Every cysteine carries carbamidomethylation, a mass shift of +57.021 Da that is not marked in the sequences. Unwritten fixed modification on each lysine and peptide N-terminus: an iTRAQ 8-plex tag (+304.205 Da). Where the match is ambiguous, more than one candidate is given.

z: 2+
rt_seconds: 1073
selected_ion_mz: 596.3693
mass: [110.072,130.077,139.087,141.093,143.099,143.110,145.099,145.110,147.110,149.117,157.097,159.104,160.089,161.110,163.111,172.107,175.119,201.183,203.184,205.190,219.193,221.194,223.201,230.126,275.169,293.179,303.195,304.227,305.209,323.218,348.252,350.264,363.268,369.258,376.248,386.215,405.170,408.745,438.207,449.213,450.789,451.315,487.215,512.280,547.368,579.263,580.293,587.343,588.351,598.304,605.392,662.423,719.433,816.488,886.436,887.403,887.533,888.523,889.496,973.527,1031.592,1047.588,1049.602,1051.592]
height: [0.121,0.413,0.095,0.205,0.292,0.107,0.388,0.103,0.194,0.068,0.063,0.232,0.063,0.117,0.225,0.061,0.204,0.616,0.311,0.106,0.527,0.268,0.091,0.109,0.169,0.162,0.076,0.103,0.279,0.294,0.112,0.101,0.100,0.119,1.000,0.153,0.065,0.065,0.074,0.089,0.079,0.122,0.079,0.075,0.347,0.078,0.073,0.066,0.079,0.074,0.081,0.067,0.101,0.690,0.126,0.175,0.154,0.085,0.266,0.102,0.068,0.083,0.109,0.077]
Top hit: APGGPGK - high, 95%
Mods: only the fixed ones
Chemical formula: C39[13C]14H90N14[15N]2O14
Theoretical neutral mass: 1190.7233 Da
Precursor mass error: +0.6 ppm
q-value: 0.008
Protein match: Uncharacterized protein (C7M84_018435, A0A3R7PET8)
Residues: 56-62
Species: Penaeus vannamei
Measured neutral mass: 1190.724 Da
Peak assignments: y1 +K = 451.315, y3 +PG = 605.392, y4 +G = 662.423, y5 +G = 719.433, y6 +P = 816.488, y6++ = 408.745, b1 +A = 376.248, b4 +PGG = 587.343, a1 = 348.252, cleaved tag = 305.209

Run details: Organism(s): Penaeus vannamei. Conditions of this sample: material: hepatopancreas; treatment: white spot syndrome virus infection; time: 12 h post infection. Digestion enzyme: trypsin. Source instrument: Q Exactive HF.